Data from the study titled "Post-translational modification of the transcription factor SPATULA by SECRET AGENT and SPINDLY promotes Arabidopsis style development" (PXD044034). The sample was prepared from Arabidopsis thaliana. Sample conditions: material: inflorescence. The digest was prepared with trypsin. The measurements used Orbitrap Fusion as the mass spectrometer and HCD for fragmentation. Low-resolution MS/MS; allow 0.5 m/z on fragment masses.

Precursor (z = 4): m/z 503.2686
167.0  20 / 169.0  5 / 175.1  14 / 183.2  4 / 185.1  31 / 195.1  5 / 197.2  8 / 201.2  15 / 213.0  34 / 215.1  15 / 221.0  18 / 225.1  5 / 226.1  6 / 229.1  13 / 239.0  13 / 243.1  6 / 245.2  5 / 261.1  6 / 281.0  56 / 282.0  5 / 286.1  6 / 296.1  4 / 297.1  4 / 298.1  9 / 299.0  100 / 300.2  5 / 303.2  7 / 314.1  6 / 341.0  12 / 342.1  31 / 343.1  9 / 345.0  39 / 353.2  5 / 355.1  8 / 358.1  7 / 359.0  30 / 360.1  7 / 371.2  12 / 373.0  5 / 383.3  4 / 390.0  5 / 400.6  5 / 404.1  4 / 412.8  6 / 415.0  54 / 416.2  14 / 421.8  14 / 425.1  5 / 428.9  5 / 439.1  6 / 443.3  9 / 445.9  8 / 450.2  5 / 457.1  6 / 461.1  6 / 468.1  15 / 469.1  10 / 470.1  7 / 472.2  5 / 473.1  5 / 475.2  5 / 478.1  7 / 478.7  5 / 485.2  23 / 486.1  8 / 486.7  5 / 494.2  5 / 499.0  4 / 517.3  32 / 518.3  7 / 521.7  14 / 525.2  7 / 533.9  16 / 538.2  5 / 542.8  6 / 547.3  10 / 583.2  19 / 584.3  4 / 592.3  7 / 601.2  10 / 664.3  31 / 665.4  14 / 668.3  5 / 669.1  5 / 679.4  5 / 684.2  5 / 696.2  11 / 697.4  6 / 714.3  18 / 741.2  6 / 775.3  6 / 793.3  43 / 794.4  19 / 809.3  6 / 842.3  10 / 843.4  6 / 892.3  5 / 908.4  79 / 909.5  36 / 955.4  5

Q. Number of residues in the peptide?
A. Residues: 18.

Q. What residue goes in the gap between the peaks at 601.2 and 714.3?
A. The gap amounts to 113.1; the matching residue is leucine or isoleucine (L/I) at residue mass 113.1.

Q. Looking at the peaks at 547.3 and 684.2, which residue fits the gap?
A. Spacing 136.9 -> histidine (H), residue mass 137.1.

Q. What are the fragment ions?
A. 261.1 [y2], 547.3 [y5], 684.2 [y6], 371.2 [y7²⁺], 842.3 [y8], 421.8 [y8²⁺], 955.4 [y9], 542.8 [y10²⁺], 592.3 [y11²⁺], 601.2 [b5], 714.3 [b6], 664.3 [b12²⁺], 533.9 [y10-H2O²⁺], 355.1 [b3-H2O], 908.4 [b8-H2O], 345.0 [a3], 583.2 [b5-H2O or y11-H2O²⁺], 843.4 [y8 13C], 909.5 [b8-H2O 13C]

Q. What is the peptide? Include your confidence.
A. EDKIDILVELTGHTANNK 0.99

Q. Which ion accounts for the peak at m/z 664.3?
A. m/z 664.3 represents b12²⁺, namely the first 12 residues (EDKIDILVELTG), charge 2+.

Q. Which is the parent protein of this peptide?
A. Probable UDP-N-acetylglucosamine--peptide N-acetylglucosaminyltransferase SPINDLY (SPY, Q96301), residues 559 to 576 (shared; other genes: 3).

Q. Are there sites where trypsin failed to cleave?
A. It contains 1, located after K3.